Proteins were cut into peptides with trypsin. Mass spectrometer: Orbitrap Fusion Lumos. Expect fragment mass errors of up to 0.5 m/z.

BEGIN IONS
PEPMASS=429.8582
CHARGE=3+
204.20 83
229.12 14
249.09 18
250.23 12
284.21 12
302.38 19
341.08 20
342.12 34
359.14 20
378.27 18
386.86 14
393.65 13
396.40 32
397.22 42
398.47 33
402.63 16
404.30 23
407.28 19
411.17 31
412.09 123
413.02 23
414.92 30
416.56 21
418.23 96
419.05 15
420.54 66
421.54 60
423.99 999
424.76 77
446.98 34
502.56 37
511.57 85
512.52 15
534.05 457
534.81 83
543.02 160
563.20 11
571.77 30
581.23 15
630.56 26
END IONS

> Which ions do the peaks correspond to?
204.20: y2 +GK | 446.98: y8²⁺ | 511.57: y9²⁺ +E | 412.09: b7²⁺ | 543.02: b9²⁺ +FD | 534.05: b9-H2O²⁺ | 423.99: prec-H2O³⁺

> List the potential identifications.
EHETTSHFDGK 0.95

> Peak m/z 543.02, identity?
m/z 543.02 represents b9²⁺, namely the first 9 residues (EHETTSHFD), charge 2+.